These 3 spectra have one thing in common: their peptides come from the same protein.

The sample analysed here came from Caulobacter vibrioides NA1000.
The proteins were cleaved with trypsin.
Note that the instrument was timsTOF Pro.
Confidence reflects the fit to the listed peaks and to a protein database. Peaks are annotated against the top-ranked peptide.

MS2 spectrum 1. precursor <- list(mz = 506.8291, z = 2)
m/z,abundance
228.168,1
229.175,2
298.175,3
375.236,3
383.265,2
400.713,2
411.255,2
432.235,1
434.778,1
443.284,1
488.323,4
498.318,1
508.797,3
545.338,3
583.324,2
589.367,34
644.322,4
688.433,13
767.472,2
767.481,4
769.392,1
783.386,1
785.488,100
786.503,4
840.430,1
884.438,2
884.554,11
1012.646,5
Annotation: y3 +LSR = 375.236, y4 +I = 488.323, y5 +T = 589.367, y6 +V = 688.433, y7 +P = 785.488, y8 +V = 884.554, b2 +KV = 228.168, y7-H2O = 767.481, b8-NH3(2+) = 411.255, precursor-NH3(2+) = 498.318, precursor = 1012.646, int PVT = 298.175
What it could be:
1) KVPVTILSR, firm, 99%

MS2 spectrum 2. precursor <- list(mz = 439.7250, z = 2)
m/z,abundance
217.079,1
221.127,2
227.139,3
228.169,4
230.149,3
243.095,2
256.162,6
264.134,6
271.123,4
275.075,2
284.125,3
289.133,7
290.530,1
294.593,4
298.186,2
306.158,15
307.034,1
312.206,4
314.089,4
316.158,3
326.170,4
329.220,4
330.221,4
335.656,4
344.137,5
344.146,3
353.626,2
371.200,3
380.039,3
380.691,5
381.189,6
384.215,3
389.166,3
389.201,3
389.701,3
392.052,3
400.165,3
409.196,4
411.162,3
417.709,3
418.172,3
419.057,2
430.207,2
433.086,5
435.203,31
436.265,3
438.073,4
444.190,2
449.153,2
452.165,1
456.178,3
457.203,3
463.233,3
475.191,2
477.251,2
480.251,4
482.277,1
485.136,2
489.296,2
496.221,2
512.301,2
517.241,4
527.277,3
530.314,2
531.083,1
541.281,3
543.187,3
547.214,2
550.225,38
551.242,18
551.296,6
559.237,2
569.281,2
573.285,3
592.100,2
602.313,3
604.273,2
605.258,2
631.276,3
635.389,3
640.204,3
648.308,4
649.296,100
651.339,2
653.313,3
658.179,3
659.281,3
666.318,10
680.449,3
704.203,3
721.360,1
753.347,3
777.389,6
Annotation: y2 +MR = 306.158, y3 +E = 435.203, y4 +D = 550.225, y5 +V = 649.296, y6 +K = 777.389, y6(2+) = 389.201, b2 +TK = 230.149, b3 +V = 329.220, b5 +DE = 573.285, y2-NH3 = 289.133, y3-NH3 = 418.172, y5-H2O = 631.276, y6-NH3(2+) = 380.691, int KV = 228.169, int VDE = 344.146
What it could be:
1) TKVDEMR, firm, 99%

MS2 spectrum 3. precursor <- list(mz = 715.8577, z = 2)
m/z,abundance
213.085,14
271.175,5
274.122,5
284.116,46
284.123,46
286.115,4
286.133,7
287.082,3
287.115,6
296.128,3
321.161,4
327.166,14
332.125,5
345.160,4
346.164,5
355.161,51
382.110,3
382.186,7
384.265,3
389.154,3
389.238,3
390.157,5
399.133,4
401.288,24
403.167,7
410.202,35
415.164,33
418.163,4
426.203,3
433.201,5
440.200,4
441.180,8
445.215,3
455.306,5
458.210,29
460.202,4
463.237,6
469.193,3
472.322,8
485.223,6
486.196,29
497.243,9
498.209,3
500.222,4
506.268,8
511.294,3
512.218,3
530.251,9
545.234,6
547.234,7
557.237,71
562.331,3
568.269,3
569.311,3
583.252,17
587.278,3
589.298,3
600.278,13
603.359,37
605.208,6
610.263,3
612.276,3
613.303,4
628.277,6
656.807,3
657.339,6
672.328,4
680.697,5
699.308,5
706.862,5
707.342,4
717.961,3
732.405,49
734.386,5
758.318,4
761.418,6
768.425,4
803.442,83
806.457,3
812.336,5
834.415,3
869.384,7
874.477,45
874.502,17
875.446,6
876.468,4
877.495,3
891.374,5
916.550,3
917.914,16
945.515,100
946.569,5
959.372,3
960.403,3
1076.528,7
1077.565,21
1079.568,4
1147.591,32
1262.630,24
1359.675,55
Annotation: y3 +LIR = 401.288, y4 +A = 472.322, y5 +M = 603.359, y6 +E = 732.405, y7 +A = 803.442, y8 +A = 874.477, y9 +A = 945.515, y11 +AM = 1147.591, y12 +D = 1262.630, y13 +P = 1359.675, b3 +APD = 284.123, b4 +A = 355.161, b5 +M = 486.196, b6 +A = 557.237, b7 +A = 628.277, b8 +A = 699.308, y2-NH3 = 271.175, y3-NH3 = 384.265, b7-H2O = 610.263, a4 = 327.166, a7 = 600.278, precursor-H2O(2+) = 706.862, precursor-NH3(2+) = 707.342, int PD = 213.085, int AMA = 274.122, int AEM = 332.125, int AMAA = 345.160, int PDAM = 415.164
What it could be:
1) APDAMAAAEMALIR, firm, 99%

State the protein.
DNA polymerase III subunit gamma/tau (dnaX, A0A0H3C6E2).

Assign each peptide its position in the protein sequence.
TKVDEMR (156-162), KVPVTILSR (218-226), APDAMAAAEMALIR (401-414).

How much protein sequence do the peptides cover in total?
30 of 608 residues; coverage 5%.